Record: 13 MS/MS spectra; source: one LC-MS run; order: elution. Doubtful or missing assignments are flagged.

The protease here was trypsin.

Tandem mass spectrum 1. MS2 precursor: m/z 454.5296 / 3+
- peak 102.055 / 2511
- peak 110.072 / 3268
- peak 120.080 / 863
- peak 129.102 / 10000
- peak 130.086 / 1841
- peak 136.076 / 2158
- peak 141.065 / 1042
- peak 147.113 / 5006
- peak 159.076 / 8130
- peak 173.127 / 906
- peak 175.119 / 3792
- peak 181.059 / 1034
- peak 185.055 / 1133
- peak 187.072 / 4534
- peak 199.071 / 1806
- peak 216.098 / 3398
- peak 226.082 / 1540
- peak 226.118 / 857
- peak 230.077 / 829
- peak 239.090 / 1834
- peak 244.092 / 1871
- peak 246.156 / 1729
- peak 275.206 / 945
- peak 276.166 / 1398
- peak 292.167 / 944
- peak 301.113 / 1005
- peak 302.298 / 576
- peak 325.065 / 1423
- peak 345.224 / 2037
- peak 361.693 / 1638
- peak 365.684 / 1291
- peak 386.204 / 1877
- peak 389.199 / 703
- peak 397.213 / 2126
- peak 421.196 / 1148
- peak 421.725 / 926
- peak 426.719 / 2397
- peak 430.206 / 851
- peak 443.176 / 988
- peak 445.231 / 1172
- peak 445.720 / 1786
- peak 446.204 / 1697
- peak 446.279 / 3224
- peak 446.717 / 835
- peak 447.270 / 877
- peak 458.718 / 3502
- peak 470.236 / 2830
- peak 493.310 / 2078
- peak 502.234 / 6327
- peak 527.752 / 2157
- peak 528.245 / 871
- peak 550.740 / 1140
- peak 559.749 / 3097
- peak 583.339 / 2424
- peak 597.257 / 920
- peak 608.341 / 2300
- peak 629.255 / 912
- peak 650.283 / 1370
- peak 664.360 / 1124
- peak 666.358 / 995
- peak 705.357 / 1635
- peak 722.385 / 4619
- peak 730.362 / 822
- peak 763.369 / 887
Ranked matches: {"NEDSGEM(ox)HGLTR": "99%"}
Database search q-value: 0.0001
Matched peaks: y9^2 502.234; y1 175.119; y8^2 458.718; a2 216.098; H immonium 110.072; y4 446.279; y10^2 559.749; y9-CH4SO^2 470.236; E immonium 102.055; y5 583.339; y8-CH4SO^2 426.719; y10-CH4SO^2 527.752; b2 244.092; b2-H2O 226.082; y2 276.166; y6^2 365.684; y7-H2O^2 421.196; y10-H2O^2 550.740; y5^2 292.167; y7^2 430.206; y6 730.362
Probably co-isolated: DANDAFKK (2+, m/z 454.73): y1 147.113; b2 187.072; y2 275.206; b3 301.113; y4 493.310; y5 608.341; y6 722.385

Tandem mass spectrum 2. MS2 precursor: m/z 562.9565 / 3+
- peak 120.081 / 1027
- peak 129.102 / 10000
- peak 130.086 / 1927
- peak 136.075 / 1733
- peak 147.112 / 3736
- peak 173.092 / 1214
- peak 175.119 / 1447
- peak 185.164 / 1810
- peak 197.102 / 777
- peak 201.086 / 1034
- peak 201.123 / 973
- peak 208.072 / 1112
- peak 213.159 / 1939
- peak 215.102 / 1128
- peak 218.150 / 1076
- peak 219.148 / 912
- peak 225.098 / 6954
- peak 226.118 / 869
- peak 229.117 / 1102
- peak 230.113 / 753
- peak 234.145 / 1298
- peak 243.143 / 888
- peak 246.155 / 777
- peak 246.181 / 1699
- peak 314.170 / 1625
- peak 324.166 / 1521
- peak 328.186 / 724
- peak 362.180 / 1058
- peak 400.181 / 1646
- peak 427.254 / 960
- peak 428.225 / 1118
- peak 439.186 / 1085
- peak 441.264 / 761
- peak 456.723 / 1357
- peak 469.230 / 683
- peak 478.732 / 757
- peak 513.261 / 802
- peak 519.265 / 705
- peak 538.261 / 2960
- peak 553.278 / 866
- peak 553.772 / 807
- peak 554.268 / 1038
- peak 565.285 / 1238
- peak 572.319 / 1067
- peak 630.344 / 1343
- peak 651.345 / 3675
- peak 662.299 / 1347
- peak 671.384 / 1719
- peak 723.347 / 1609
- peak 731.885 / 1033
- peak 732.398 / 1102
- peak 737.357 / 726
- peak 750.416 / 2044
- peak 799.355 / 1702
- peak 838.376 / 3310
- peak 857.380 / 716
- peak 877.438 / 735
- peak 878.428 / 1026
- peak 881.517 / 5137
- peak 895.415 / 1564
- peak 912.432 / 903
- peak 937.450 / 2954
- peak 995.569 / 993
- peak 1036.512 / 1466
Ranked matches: {"SHVDVIVVDSAHGHSK": "99%"}
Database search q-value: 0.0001
Matched peaks: y1-H2O 129.102; b2 225.098; y1 147.112; b6 651.345; y8 838.376; b5 538.261; y9 937.450; b7 750.416; y1-NH3 130.086; internal VDV 314.170; y7 723.347; b3 324.166; y10 1036.512; y2 234.145; y5 565.285; y4 428.225; b7-H2O 732.398; b4 439.186; y7^2 362.180; y14^2 731.885; internal VDVI 427.254; a2 197.102; internal DVI 328.186; y9^2 469.230

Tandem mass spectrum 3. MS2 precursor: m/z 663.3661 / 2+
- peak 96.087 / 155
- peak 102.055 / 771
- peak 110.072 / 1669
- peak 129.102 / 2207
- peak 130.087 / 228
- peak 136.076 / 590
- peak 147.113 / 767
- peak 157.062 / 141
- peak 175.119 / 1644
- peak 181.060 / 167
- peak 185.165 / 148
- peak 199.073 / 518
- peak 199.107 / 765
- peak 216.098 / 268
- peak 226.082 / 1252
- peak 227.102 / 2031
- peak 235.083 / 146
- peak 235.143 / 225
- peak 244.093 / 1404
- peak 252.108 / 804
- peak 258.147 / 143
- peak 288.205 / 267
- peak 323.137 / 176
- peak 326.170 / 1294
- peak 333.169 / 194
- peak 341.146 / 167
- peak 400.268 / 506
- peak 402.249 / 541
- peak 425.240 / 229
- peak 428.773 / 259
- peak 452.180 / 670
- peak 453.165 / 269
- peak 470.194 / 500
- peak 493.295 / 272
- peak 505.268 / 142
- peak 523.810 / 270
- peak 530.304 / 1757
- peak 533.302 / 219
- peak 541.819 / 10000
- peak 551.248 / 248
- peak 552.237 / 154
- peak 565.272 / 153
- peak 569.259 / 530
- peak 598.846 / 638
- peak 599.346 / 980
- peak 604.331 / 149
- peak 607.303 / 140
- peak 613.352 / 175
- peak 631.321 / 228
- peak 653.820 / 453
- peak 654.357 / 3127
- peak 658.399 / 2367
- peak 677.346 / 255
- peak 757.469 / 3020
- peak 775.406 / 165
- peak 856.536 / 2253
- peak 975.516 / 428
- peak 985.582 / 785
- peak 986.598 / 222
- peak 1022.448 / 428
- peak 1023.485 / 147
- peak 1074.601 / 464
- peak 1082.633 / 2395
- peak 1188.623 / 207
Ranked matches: {"ENPEVVKQNIR": "90%"}
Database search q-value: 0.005
Matched peaks: y9^2 541.819; prec-H2O^2 654.357; y6 757.469; y9 1082.633; y5 658.399; y7 856.536; internal PE 227.102; y4 530.304; y1 175.119; b2 244.093; internal PEV 326.170; b2-H2O 226.082; y8 985.582; a1 102.055; internal PE-CO 199.107; b4-H2O 452.180; y10^2 598.846; y3 402.249; b5 569.259; b4 470.194; y8^2 493.295; b4-NH3 453.165; a2 216.098; y2 288.205; y7^2 428.773; b5-H2O 551.248; internal PEVV 425.240; y9-NH3^2 533.302; b3-H2O 323.137; b3 341.146; b5-NH3 552.237

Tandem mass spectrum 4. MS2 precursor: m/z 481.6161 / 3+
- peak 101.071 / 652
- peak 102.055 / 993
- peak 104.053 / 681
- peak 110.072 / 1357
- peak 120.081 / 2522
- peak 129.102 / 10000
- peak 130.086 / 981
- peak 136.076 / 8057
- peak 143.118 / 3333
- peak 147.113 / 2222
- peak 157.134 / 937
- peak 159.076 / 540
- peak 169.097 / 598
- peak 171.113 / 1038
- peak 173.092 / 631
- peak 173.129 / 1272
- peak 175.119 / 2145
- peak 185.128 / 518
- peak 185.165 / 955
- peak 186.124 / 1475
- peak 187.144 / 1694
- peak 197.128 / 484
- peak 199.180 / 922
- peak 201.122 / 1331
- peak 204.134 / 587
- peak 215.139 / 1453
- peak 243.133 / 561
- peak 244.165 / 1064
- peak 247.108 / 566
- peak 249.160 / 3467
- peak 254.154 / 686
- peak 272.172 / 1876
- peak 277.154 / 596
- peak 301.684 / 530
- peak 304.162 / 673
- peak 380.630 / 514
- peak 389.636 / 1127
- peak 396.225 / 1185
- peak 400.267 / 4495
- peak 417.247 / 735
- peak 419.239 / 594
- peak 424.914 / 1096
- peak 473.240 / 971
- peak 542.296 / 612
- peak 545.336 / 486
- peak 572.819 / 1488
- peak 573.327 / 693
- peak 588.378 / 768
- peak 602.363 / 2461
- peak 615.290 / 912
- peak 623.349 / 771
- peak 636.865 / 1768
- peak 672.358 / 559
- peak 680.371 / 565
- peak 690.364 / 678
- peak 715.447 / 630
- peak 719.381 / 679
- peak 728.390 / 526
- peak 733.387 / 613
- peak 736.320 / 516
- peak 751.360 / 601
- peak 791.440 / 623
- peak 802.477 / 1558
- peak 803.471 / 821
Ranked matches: {"GVKGEAVSIGKLER": "98%"}
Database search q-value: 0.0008
Matched peaks: a2 129.102; y5 602.363; y1 175.119; y7 802.477; E immonium 102.055; b7-H2O 623.349; y3 417.247; y2 304.162; y6 715.447; b6 542.296; y5^2 301.684; b8 728.390; y4 545.336

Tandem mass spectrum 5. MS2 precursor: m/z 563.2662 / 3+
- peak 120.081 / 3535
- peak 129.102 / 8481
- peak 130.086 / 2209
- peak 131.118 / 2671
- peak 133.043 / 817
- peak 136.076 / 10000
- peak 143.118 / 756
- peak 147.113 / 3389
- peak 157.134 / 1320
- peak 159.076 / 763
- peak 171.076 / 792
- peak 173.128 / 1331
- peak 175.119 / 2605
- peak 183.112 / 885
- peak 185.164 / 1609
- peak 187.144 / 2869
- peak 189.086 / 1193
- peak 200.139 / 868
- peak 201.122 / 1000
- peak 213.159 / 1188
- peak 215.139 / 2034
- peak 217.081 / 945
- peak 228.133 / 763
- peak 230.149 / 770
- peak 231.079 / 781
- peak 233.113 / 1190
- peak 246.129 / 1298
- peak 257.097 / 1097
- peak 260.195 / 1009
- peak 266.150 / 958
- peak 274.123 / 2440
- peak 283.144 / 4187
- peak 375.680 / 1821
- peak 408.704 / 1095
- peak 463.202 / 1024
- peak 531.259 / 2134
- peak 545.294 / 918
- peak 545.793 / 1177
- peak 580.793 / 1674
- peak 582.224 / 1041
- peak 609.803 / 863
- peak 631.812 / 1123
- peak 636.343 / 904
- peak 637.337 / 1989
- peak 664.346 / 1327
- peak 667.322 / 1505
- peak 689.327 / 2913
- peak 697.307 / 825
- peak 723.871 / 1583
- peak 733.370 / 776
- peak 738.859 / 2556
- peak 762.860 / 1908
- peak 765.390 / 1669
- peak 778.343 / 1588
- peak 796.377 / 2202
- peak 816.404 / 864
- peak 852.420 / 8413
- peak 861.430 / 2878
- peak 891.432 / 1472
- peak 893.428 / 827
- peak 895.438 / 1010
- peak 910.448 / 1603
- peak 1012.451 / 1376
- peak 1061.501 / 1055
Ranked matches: {"YFDGDTKGATEDQLK": "99%"}
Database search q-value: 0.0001
Matched peaks: Y immonium 136.076; y1-H2O 129.102; a2 283.144; F immonium 120.081; y1 147.113; y13^2 689.327; y8 861.430; y1-NH3 130.086; y14^2 762.860; y10^2 545.793; y12^2 631.812; y2 260.195; y6 733.370

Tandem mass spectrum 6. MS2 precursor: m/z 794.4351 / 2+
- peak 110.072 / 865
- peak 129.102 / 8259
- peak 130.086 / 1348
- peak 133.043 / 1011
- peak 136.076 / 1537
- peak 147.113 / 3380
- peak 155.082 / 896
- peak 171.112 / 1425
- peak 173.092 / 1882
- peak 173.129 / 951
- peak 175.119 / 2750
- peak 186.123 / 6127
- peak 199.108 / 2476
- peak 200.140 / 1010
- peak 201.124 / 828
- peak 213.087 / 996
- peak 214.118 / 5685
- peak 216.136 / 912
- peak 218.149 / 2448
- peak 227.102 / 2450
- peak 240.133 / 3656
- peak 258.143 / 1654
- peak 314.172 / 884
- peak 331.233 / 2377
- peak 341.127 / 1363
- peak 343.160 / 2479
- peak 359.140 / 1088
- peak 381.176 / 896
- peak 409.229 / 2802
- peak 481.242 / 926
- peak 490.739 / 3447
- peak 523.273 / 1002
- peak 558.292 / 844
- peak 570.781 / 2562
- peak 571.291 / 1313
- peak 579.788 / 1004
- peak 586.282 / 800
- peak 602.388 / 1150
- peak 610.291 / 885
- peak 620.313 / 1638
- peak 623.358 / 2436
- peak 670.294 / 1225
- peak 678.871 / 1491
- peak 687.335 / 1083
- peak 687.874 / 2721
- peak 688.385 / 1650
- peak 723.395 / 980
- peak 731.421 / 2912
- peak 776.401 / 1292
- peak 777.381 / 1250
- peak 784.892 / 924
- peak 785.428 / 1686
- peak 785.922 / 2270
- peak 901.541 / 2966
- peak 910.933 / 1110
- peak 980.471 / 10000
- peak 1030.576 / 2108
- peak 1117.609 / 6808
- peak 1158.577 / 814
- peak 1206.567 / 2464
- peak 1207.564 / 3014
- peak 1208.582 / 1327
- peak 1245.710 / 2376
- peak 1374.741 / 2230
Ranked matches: {"NVEKSEGLEATVLAK": "99%"}
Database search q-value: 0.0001
Matched peaks: y1-H2O 129.102; y11 1117.609; a2 186.123; b2 214.118; internal EK-H2O 240.133; y1 147.113; y9 901.541; y7 731.421; y13^2 687.874; b11-H2O^2 570.781; b3 343.160; y2 218.149; y12^2 623.358; y3 331.233; y12 1245.710; prec-NH3^2 785.922; y13 1374.741; y10 1030.576; internal AT 173.092; prec-H2O^2 785.428; internal EK 258.143; b12-H2O^2 620.313; y13-H2O^2 678.871; internal GL 171.112; y1-NH3 130.086; b6-NH3 670.294; y6 602.388; b6 687.335; y2-H2O 200.140; b11^2 579.788; internal KS 216.136; internal AT-H2O 155.082; internal LEA 314.172; b5 558.292; y2-NH3 201.124; b11 1158.577

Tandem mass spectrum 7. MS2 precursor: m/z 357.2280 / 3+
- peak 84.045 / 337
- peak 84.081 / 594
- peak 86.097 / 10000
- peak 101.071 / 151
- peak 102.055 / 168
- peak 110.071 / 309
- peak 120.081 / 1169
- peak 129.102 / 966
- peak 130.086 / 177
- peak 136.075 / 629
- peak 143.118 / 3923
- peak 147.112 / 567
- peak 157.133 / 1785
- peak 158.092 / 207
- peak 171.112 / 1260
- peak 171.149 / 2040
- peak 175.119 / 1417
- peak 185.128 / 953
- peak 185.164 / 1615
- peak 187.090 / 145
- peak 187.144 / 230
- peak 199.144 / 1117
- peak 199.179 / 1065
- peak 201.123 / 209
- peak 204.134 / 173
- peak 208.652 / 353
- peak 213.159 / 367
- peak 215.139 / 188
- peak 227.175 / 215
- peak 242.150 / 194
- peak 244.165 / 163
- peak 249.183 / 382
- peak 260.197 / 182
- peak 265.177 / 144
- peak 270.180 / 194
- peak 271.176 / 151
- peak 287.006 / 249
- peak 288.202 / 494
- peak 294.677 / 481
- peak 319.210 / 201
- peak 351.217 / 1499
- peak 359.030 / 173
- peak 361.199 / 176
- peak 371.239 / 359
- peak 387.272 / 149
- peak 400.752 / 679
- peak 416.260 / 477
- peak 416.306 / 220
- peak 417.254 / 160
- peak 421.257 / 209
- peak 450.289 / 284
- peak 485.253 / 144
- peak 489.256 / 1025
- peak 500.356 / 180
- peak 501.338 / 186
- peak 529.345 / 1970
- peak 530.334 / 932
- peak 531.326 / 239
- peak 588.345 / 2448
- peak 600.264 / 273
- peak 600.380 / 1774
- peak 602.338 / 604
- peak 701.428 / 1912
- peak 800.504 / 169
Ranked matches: {"GLVVIGDIKR": "95%"}
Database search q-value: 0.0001
Matched peaks: L/I immonium 86.097; a2 143.118; y5 588.345; internal VV-CO 171.149; y6 701.428; internal LV-CO 185.164; y6^2 351.217; y1 175.119; b2 171.112; internal VV 199.144; y7^2 400.752; K-NH3 immonium 84.081; y5^2 294.677; internal LV 213.159; y3^2 208.652; y8^2 450.289; y4 531.326; y1-NH3 158.092; b3 270.180; y7 800.504

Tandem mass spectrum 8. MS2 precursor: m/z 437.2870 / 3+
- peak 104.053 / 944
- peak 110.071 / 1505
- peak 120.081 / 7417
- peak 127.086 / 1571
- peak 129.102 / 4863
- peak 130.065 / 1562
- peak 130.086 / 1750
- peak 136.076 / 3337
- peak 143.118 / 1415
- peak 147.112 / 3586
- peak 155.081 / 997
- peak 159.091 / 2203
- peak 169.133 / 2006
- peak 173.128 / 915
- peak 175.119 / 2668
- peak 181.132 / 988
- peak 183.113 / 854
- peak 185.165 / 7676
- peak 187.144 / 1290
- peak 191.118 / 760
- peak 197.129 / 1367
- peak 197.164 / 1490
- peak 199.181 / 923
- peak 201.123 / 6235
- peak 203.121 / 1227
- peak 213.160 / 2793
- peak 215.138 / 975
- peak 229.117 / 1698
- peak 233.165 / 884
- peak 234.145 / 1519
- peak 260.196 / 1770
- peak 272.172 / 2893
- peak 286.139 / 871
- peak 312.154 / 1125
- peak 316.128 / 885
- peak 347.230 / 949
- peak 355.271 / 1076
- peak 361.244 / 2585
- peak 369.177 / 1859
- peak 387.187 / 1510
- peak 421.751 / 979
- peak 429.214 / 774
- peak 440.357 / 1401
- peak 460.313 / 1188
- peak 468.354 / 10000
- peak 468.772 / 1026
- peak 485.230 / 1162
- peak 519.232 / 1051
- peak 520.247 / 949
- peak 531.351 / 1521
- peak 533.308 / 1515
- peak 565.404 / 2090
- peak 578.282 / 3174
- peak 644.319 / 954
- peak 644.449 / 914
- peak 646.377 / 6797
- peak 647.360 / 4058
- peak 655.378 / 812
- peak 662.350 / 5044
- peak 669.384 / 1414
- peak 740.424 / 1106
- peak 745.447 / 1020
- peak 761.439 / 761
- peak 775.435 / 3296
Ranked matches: {"KILLPVDAVTIK": "99%"}
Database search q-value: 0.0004
Matched peaks: b4 468.354; y6 646.377; y1-H2O 129.102; y1 147.112; y3 361.244; b5 565.404; b3-H2O^2 169.133; y2 260.196; y1-NH3 130.086; y5 531.351; internal DAVT 387.187; a4 440.357; y4 460.313; internal PVD 312.154; b3 355.271; y7 745.447; y8^2 421.751; internal VDA 286.139

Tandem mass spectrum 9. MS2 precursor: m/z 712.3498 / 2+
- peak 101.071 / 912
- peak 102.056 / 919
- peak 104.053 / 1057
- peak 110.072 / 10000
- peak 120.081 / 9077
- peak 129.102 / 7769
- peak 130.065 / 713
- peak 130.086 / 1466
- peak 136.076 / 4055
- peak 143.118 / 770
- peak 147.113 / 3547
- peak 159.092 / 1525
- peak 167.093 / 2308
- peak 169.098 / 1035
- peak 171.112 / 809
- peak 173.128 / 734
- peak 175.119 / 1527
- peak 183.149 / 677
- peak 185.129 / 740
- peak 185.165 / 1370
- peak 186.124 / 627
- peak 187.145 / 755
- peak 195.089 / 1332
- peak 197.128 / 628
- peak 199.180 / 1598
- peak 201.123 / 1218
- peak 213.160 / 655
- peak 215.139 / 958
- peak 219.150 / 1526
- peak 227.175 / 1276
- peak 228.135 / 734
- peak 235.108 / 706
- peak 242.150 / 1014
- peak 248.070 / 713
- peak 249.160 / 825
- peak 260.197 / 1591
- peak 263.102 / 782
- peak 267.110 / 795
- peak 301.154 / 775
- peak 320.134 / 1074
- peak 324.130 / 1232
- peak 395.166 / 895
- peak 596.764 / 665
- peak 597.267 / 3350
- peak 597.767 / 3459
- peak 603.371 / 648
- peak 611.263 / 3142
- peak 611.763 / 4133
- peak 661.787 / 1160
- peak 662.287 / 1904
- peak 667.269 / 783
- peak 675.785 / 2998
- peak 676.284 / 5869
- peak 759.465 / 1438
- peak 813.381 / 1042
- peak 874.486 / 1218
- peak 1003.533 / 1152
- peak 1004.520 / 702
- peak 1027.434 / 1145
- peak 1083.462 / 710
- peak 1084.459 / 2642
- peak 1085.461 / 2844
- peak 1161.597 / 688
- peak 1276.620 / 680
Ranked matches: {"FDGTEDGVETIIK": "99%"}
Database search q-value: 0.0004
Matched peaks: F immonium 120.081; y1-H2O 129.102; y1 147.113; y2 260.197; y1-NH3 130.086; y7 759.465; y8 874.486; y9 1003.533; E immonium 102.056; b2 263.102; a2 235.108; y11 1161.597; y12 1276.620; y5 603.371

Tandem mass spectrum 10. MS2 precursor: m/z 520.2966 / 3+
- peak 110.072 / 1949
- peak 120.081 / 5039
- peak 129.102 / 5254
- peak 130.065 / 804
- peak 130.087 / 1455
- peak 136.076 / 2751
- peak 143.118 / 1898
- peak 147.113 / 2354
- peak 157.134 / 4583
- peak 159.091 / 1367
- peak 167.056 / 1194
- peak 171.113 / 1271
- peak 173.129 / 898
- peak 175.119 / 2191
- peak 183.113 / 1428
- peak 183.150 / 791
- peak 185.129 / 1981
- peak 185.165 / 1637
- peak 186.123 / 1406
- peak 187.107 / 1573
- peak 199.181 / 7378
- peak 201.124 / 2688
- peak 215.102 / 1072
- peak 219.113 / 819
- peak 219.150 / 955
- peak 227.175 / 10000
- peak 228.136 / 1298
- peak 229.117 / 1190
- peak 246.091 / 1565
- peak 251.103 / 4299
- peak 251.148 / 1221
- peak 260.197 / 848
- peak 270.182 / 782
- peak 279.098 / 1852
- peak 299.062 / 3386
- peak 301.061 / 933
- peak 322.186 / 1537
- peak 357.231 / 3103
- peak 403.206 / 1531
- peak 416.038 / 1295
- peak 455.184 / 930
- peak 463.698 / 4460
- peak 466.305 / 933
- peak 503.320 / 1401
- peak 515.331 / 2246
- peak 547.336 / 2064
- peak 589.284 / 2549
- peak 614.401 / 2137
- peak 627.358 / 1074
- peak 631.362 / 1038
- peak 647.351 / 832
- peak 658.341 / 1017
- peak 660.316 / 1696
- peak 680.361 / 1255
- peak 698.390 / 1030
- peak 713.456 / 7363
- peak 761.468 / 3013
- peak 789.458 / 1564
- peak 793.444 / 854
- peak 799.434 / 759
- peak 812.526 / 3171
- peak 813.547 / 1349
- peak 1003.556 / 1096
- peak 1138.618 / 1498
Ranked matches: {"VALHPEITASFFVK": "90%"}
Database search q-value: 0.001
Matched peaks: y1-H2O 129.102; F immonium 120.081; y1 147.113; H immonium 110.072; a2 143.118; y10 1138.618; y1-NH3 130.087; b2 171.113; y5 627.358; y6 698.390; b6 647.351; y7 799.434

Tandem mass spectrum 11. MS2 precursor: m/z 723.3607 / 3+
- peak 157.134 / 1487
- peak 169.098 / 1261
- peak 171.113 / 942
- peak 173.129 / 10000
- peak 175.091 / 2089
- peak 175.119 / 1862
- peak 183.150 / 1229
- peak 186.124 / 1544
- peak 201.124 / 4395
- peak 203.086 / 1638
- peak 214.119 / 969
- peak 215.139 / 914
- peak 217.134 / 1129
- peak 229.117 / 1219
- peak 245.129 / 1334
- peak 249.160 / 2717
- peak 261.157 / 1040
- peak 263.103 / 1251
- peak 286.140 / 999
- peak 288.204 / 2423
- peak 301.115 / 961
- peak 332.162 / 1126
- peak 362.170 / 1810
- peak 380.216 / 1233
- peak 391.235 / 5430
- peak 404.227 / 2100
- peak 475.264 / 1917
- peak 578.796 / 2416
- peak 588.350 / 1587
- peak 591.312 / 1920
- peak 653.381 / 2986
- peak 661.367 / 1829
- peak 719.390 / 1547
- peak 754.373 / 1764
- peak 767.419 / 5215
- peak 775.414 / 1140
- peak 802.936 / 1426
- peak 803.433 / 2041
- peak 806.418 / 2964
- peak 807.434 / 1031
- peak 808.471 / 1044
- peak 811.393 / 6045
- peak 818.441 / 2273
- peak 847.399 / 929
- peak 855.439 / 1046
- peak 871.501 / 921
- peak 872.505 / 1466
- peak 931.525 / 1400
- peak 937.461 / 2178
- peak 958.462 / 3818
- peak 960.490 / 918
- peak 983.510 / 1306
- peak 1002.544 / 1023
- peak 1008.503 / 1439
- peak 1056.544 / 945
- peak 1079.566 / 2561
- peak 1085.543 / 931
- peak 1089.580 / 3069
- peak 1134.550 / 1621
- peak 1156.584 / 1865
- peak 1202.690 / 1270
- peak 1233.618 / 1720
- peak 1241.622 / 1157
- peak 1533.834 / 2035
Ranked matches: {"M(ox)KDLNAASLEAAMSMIAGTAR": "45%", "M(ox)KDLNAASIEAAMSMIAGTAR": "45%"}
Mass alone cannot separate the I and L versions.
Matched peaks for the leading candidate: y8 806.418; y9 937.461; y4 404.227; y5 475.264; y1 175.119; y6 588.350; y7 719.390; y10 1008.503; b8 847.399; b9 960.490

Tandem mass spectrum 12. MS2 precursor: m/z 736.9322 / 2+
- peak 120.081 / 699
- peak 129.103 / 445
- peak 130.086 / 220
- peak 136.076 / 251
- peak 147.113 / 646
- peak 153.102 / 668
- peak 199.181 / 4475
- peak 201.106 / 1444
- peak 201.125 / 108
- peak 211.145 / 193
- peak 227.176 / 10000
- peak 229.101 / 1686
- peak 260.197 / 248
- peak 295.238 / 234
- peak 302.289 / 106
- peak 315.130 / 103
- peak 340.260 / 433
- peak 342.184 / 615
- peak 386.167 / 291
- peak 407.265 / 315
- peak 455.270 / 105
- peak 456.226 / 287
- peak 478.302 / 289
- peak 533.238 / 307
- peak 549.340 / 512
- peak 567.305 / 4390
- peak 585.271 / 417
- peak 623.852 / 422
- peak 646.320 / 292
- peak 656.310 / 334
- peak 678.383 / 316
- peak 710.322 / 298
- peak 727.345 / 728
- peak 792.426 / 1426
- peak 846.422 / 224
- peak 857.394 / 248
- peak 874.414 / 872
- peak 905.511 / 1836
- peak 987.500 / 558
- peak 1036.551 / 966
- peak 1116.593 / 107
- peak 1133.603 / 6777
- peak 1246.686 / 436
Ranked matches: {"ILIPMINEAAFIK": "99%"}
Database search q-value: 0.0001
Matched peaks: b2 227.176; y10 1133.603; a2 199.181; y10^2 567.305; y8 905.511; internal PM 229.101; internal PM-CO 201.106; y7 792.426; y9 1036.551; F immonium 120.081; y1 147.113; internal IPM 342.184; y5 549.340; y1-H2O 129.103; y11 1246.686; b3 340.260; y11^2 623.852; internal PMINE 585.271; internal PMINEA 656.310; y6 678.383; y3 407.265; internal NEAA 386.167; y4 478.302; internal PMIN 456.226; y2 260.197; y1-NH3 130.086; internal IP 211.145; internal LIPM 455.270; internal NEA 315.130

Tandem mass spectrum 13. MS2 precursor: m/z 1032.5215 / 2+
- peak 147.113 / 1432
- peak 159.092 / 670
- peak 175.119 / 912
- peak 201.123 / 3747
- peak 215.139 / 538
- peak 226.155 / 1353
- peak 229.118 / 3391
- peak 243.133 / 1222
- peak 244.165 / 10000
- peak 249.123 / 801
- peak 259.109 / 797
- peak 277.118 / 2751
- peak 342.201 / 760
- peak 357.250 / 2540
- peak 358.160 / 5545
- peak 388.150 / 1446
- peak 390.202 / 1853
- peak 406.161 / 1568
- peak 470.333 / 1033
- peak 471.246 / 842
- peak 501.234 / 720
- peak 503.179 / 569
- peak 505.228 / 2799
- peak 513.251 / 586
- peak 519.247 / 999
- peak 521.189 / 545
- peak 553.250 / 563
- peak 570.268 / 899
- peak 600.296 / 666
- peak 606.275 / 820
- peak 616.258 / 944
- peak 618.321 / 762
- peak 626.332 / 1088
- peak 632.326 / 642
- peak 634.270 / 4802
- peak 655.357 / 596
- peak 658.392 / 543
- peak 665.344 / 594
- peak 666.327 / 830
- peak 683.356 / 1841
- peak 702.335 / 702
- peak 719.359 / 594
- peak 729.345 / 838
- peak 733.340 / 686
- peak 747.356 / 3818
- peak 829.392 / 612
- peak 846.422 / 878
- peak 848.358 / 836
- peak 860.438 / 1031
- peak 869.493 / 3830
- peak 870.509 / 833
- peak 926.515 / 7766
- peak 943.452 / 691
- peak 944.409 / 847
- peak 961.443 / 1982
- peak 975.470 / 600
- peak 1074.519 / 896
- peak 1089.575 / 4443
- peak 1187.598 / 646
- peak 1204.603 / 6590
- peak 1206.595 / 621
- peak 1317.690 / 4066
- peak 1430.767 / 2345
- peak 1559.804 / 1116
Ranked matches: {"DIEFELLDYGPNGMLLPK": "99%"}
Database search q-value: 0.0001
Matched peaks: y2 244.165; y9 926.515; y11 1204.603; b3 358.160; b5 634.270; y10 1089.575; y12 1317.690; y8 869.493; b6 747.356; a2 201.123; b2 229.118; b4 505.228; internal EF 277.118; y3 357.250; y13 1430.767; internal IEF 390.202; internal EFE 406.161; internal EFE-H2O 388.150; y1 147.113; y2-H2O 226.155; internal IE 243.133; y14 1559.804; internal PNGMLL 626.332; y4 470.333; b7 860.438; internal IEFE 519.247; b5-H2O 616.258; internal ELLD 471.246; b6-H2O 729.345; a5 606.275; internal EF-CO 249.123; internal EF-H2O 259.109; internal LLD 342.201; b8 975.470; a6 719.359; internal PNGML 513.251; y6 658.392; internal IE-CO 215.139